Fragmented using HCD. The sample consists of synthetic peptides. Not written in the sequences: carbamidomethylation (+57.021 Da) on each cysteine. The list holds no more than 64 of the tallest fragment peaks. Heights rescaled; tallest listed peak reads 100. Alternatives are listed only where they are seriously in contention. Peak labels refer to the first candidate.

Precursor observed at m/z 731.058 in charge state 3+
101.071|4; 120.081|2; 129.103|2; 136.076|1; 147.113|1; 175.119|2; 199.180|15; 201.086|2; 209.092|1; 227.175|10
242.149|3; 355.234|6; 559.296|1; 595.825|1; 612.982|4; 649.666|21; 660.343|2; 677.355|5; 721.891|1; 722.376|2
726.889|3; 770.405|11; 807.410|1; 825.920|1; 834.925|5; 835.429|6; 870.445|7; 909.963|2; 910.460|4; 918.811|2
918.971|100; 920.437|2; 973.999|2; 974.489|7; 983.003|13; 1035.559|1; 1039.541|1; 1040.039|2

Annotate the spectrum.
mz,ion
175.119,y1 +R
559.296,y4 +QQQ
660.343,y5 +T
807.410,y6 +F
595.825,y9++ +RLN
677.355,y10++ +Y
726.889,y11++ +V
770.405,y12++ +S
834.925,y13++ +E
870.445,y14++ +A
918.971,y15++ +P
612.982,y15+++
983.003,y16++ +Q
1039.541,y17++ +L
227.175,b2 +LL
355.234,b3 +Q
825.920,y13-H2O++
909.963,y15-H2O++
910.460,y15-NH3++
973.999,y16-H2O++
974.489,y16-NH3++
722.376,b7-NH3
199.180,a2
201.086,internal-AE
242.149,internal-LQ
101.071,immonium Q
120.081,immonium F
136.076,immonium Y
835.429,y13++ isotope
1040.039,y17++ isotope

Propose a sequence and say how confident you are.
LLQPAESVYRLNFTQQQR (0.99)